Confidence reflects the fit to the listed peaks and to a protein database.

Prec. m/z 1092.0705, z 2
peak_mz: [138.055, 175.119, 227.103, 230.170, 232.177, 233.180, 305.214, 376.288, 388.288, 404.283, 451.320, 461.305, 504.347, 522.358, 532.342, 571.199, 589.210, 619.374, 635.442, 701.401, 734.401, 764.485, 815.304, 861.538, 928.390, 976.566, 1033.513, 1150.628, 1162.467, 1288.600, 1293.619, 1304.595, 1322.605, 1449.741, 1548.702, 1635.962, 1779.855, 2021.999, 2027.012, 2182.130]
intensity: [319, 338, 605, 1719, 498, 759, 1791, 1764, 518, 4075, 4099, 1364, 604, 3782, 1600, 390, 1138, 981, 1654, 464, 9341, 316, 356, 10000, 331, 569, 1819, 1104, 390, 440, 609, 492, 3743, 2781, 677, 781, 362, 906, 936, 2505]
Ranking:
- (tmtpro)-VGASDPSDSSDPQ(deam)IAK(tmtpro), 0.99
Modifications: a TMTpro tag on the N-terminus, deamidation on Q13 and a TMTpro tag on K16; Theoretical neutral mass: 2182.1251 Da; Mass error: +0.6 ppm; Bond coverage: 12 of 15; Protein match: Titin (TTN, Q8WZ42); Residues: 27090-27105; Protein's organism: Homo sapiens; Measured neutral mass: 2182.126 Da
Ions assigned: 227.103 (int(PQ(deam))); 305.214 (tag ion); 376.288 (a1); 404.283 (b1); 451.320 (y1); 461.305 (b2); 504.347 (a3); 522.358 (y2); 532.342 (b3); 589.210 (int(PSDSSD)); 619.374 (b4); 635.442 (y3); 734.401 (b5); 764.485 (y4); 861.538 (y5); 976.566 (y6); 1033.513 (b8); 1150.628 (y8); 1304.595 (b11-H2O); 1322.605 (b11); 1449.741 (y11); 1548.702 (b13); 1779.855 (y15)

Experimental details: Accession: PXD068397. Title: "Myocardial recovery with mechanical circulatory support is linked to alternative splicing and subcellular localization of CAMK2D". Species of origin: Homo sapiens. Enzyme: trypsin. Mass spectrometer used: Q Exactive HF-X. Note that fragments of known charge are reported as if singly charged.